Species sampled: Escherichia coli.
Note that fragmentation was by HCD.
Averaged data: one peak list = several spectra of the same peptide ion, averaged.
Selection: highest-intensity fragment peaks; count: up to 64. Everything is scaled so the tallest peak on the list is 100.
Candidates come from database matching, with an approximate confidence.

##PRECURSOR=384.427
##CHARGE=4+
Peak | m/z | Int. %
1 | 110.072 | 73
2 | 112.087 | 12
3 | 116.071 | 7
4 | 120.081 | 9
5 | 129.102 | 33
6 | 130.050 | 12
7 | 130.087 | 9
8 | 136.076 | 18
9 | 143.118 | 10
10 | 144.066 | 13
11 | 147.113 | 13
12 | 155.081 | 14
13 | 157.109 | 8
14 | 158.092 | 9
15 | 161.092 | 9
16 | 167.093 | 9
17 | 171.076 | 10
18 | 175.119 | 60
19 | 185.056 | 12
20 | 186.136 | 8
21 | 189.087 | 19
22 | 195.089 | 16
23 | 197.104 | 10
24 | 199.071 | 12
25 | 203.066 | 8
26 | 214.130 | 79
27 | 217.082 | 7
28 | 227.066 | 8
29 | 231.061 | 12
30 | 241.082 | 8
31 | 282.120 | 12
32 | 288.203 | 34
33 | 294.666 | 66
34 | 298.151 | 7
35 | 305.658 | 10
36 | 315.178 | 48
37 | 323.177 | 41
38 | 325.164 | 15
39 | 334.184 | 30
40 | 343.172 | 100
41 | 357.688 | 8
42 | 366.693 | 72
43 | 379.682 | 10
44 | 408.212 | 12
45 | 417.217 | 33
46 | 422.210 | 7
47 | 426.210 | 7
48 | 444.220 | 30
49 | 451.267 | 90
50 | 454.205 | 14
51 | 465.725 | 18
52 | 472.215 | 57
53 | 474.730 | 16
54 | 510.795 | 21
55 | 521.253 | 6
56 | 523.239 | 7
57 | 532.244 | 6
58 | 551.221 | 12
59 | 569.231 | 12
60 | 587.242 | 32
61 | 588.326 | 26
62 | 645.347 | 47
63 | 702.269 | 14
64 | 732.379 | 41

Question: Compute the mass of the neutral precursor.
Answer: 1533.679 Da = 4 × (m/z − 1.00728).

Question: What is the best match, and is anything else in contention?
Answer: RGEEDDTSGHYLR, secure

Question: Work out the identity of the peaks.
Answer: {"b3": 343.172, "y3": 451.267, "b2": 214.130, "imm(H)": 110.072, "y6++": 366.693, "y4++": 294.666, "y1": 175.119, "b4": 472.215, "a3": 315.178, "y5": 645.347, "y5++": 323.177, "y6": 732.379, "y2": 288.203, "y7++": 417.217, "b5": 587.242, "a4": 444.220, "y4": 588.326, "internal TS": 189.087, "imm(Y)": 136.076, "y8-H2O++": 465.725, "y8++": 474.730, "internal GH": 195.089, "b3-H2O": 325.164, "b6": 702.269, "y7-H2O++": 408.212, "imm(R-NH3)": 112.087, "internal DT-H2O": 199.071, "b5-H2O": 569.231, "internal SGH": 282.120, "internal DD": 231.061, "internal TS-H2O": 171.076, "b2-NH3": 197.104, "internal TS-CO": 161.092, "internal GH-CO": 167.093, "y1-NH3": 158.092, "y6-H2O++": 357.688, "y1-H2O": 157.109, "internal DD-CO": 203.066, "a2": 186.136, "y9-H2O++": 523.239, "internal DT": 217.082, "y9++": 532.244}

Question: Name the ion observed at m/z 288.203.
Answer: The peak at m/z 288.203 is the ion y2, which here means the last 2 residues (LR), charge 1+.

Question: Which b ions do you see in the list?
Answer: b2, b3, b4, b5 and b6.

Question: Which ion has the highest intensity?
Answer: Ion: b3. m/z: 343.172. Corresponds to the first 3 residues (RGE), charge 1+.